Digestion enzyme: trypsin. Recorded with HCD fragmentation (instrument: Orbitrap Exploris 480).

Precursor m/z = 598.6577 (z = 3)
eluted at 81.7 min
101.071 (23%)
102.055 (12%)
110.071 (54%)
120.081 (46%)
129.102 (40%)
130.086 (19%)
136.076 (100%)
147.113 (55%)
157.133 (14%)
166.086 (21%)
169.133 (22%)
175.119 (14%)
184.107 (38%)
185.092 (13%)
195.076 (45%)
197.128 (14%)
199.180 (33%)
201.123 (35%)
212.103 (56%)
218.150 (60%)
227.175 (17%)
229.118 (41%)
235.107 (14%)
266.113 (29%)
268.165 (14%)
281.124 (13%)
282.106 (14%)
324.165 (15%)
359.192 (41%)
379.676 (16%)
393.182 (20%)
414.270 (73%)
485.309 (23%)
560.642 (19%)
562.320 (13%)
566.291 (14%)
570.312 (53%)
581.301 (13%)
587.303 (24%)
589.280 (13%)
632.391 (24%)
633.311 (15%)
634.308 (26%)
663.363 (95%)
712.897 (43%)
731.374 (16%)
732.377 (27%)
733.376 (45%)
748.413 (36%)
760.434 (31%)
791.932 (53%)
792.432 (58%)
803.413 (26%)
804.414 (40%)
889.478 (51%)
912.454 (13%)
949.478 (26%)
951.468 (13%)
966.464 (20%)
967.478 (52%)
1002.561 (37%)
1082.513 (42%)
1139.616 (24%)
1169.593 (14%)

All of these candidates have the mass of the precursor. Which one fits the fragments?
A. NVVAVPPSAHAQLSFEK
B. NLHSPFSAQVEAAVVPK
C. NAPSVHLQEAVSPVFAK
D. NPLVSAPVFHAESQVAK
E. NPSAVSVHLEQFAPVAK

E; NPSAVSVHLEQFAPVAK. How many b and y ions match? 1 for A, 1 for B, 4 for C, 5 for D and 14 for E.

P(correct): 99%
Ions assigned: [(147.113, "y1"), (218.150, "y2"), (414.270, "y4"), (485.309, "y5"), (760.434, "y7"), (889.478, "y8"), (1002.561, "y9"), (1139.616, "y10"), (570.312, "y10++"), (663.363, "y12++"), (712.897, "y13++"), (748.413, "y14++"), (791.932, "y15++"), (560.642, "y16+++"), (212.103, "b2"), (129.102, "y1-H2O"), (130.086, "y1-NH3"), (201.123, "y2-NH3"), (195.076, "b2-NH3"), (281.124, "b3-H2O"), (282.106, "b3-NH3"), (184.107, "a2"), (169.133, "internal PV-CO"), (185.092, "internal PS"), (197.128, "internal PV"), (268.165, "internal APV"), (324.165, "internal SVH"), (101.071, "Imm-Q"), (102.055, "Imm-E"), (110.071, "Imm-H"), (120.081, "Imm-F"), (792.432, "y15++ isotope")]